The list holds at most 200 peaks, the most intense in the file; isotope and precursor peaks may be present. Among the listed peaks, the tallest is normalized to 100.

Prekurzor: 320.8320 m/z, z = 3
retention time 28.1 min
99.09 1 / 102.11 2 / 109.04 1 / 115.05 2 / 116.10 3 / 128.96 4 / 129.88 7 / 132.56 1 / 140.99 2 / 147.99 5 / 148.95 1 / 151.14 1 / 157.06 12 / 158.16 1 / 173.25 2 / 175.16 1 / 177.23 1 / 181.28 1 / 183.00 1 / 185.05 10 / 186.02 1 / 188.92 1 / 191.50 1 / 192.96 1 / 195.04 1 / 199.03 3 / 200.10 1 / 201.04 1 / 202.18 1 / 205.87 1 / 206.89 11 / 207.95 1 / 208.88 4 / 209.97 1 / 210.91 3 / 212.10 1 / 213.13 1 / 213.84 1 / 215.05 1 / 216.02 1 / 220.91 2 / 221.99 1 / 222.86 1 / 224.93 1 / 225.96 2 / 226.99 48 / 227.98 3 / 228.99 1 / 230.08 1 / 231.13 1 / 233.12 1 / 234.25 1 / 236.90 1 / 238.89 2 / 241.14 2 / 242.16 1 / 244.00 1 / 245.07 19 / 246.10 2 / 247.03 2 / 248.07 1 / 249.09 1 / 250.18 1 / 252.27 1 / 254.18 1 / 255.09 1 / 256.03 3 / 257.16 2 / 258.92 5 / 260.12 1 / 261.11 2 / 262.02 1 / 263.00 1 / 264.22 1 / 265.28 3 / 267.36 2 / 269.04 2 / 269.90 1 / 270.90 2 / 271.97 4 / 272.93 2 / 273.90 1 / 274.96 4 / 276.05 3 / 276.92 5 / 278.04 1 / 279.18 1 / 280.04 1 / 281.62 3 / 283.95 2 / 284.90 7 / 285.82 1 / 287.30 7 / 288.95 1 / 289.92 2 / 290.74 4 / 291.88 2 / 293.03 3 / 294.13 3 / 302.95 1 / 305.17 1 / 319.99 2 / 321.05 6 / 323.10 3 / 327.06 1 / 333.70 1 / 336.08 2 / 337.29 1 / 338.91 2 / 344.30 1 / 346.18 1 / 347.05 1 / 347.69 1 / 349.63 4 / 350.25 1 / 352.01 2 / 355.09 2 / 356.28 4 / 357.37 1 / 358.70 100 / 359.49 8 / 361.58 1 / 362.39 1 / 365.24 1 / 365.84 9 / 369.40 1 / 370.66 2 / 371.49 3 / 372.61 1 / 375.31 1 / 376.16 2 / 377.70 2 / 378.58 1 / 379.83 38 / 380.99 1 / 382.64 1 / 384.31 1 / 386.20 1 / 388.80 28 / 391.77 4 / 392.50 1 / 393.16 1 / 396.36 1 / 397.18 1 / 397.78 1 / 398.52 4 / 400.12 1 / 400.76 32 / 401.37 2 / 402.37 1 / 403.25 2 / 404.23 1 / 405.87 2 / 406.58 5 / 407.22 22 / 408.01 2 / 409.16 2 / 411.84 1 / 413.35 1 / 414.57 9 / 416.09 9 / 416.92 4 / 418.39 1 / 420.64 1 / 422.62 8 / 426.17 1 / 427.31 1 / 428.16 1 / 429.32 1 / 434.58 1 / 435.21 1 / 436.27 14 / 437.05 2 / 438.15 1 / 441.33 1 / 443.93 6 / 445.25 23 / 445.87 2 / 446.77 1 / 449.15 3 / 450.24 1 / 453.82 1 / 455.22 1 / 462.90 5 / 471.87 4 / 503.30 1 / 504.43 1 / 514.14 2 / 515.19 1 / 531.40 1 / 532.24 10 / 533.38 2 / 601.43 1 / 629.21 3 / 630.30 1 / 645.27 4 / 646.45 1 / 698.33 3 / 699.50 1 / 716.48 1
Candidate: ALKKC[+57.0215]DPE 0.99
Modified residues: carbamidomethylation on C5
Explained intensity: 44%
Backbone bonds with an ion: 4 of 7
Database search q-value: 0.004
Species: Schizosaccharomyces pombe
Observed mass: 959.474 Da
Order not shown by the fragments: K3-D6
Annotation:
147.99 y1
157.06 a2 or b3^2
185.05 b2
226.99 y2-H2O
245.07 y2
358.70 b6^2
379.83 y6-H2O^2
388.80 y6^2
407.22 b7^2
436.27 y7-H2O^2
445.25 y7^2

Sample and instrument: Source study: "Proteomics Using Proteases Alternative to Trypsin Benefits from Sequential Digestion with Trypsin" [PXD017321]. The sample derives from Schizosaccharomyces pombe OY26. Experimental condition: strain: oy26; material: whole cell lysate; extract: in-gel digest with GluC. Protease used: Glu-C. Fragment spectra were generated by CID and measured on LTQ Orbitrap Elite. Fragment m/z values are accurate only to about 0.5.